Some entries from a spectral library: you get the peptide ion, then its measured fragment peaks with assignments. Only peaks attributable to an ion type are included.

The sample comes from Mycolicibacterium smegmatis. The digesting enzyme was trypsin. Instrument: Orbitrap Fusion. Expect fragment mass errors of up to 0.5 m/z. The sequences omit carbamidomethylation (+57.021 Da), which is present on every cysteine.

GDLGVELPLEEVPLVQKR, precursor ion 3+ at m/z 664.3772
(157.06,31%) = y(1)-H2O+
(173.12,16%) = b(2)+
(175.11,32%) = y(1)+
(268.18,10%) = b(3)-H2O+
(286.13,25%) = b(3)+
(343.15,15%) = b(4)+
(431.26,11%) = y(3)+
(442.23,10%) = b(5)+
(654.53,45%) = y(11)++
(740.56,100%) = y(6)+
(741.52,29%) = y(6)+ iso1
(839.61,18%) = y(7)+
(968.68,18%) = y(8)+
(969.58,11%) = y(8)+ iso1
(1097.66,28%) = y(9)+
(1098.71,17%) = y(9)+ iso1
(1210.75,10%) = y(10)+
(1307.79,30%) = y(11)+
(1308.88,15%) = y(11)+ iso1
Posterior probability: 99%

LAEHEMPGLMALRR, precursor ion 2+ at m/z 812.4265
(157.23,14%) = a(2)+
(175.18,92%) = y(1)+
(185.27,17%) = b(2)+
(423.26,19%) = a(4)+
(451.23,34%) = b(4)+
(552.24,19%) = a(5)+
(580.28,64%) = b(5)+
(655.92,100%) = y(11)++
(711.33,35%) = b(6)+
(720.48,27%) = y(12)++
(896.54,37%) = y(8)-NH3+
(897.55,12%) = y(8)-NH3+ iso1
(913.57,37%) = y(8)+
(914.59,18%) = y(8)+ iso1
(1027.52,15%) = y(9)-NH3+
(1044.69,11%) = y(9)+
(1173.65,11%) = y(10)+
Posterior probability: 99%